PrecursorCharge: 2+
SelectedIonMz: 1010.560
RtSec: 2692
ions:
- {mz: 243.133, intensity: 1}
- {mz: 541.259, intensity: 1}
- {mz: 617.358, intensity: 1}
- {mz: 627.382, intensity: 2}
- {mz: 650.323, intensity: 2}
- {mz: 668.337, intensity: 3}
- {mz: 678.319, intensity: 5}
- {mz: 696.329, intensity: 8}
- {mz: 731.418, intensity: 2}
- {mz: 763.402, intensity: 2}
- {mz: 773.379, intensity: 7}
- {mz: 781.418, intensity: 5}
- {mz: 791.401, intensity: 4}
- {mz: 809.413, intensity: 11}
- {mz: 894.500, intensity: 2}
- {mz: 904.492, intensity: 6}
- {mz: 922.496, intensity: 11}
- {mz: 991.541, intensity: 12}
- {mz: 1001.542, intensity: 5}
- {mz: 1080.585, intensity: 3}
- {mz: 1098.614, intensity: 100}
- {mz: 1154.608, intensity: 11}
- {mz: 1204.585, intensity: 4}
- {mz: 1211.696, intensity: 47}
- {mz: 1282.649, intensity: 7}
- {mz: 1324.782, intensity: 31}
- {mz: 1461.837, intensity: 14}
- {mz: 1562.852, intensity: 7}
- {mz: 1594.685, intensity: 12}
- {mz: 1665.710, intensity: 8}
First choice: ESGLATHLLPSSSLPELIR
Probability correct: 0.90
Mods: none | Monoisotopic mass: 2019.1001 Da | Intensity explained: 77% | Bonds covered: 5 of 18 | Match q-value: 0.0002 | From protein: 3-hydroxyisobutyryl-CoA hydrolase (PPAR00522_LOCUS14719, A0A7S0YNW8) | Measured neutral mass: 2019.105 Da | Residues the ladder does not order: E1-T6, P10-L14, P15-R19
Labelled peaks:
| m/z | ion |
|---|---|
| 1098.614 | y10 |
| 1211.696 | y11 |
| 1324.782 | y12 |
| 1461.837 | y13 |
| 809.413 | b8 |
| 922.496 | b9 |
| 696.329 | b7 |
| 904.492 | b9-H2O |
| 678.319 | b7-H2O |
| 781.418 | a8 |
| 1001.542 | prec-H2O^2+ |
| 791.401 | b8-H2O |
| 668.337 | a7 |
| 627.382 | y5 |
| 731.418 | y13^2+ |
| 894.500 | a9 |
| 541.259 | b6-H2O |
| 243.133 | int. EL |

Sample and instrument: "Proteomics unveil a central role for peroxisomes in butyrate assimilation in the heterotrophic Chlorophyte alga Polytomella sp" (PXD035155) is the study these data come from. In terms of species, the sample is from Polytomella sp. SAG 198.80. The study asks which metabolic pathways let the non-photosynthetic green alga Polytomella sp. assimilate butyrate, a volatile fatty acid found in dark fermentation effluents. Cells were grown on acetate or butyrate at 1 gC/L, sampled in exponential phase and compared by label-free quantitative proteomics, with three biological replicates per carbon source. Experimental condition: strain: SAG 198.80; material: cells; medium: HBP medium with butyrate (1 gC/L); time: exponential growth phase. Digestion of the proteins employed trypsin. Run on Q Exactive HF.